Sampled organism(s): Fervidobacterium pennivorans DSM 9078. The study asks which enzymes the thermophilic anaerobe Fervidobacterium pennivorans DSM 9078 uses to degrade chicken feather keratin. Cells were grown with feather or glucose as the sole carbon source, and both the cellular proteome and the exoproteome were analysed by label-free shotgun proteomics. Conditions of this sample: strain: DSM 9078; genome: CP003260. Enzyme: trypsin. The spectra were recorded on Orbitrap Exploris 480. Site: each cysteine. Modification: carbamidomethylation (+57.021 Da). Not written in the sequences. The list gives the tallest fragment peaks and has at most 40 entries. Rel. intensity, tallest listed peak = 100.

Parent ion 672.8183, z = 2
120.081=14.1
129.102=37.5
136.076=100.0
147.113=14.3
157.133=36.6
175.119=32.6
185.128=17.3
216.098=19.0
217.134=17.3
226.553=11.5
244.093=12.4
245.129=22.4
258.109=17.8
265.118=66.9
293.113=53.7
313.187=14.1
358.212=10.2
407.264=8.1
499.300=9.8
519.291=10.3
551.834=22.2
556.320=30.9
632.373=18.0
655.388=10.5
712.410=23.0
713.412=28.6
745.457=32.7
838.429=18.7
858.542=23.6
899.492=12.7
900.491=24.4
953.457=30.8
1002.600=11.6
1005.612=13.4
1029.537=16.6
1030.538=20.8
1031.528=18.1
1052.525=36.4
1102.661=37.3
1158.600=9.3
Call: YEVDSTNEFLK, 99%
PTMs: none
Molecular formula: C60H89N13O22
Calculated mass: 1343.6245 Da
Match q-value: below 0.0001
Source protein: BirA, biotin-(Acetyl-CoA-carboxylase) ligase (Ferpe_1645, H9UDW0)
Position in protein: 10-20
Taxon: Fervidobacterium pennivorans
Measured neutral mass: 1343.622 Da
Peptide ends: one end was not made by the enzyme
Fragment ions:
147.113 y1
407.264 y3
838.429 y7
953.457 y8
1052.525 y9
293.113 b2
129.102 y1-H2O
265.118 a2
120.081 immonium F
136.076 immonium Y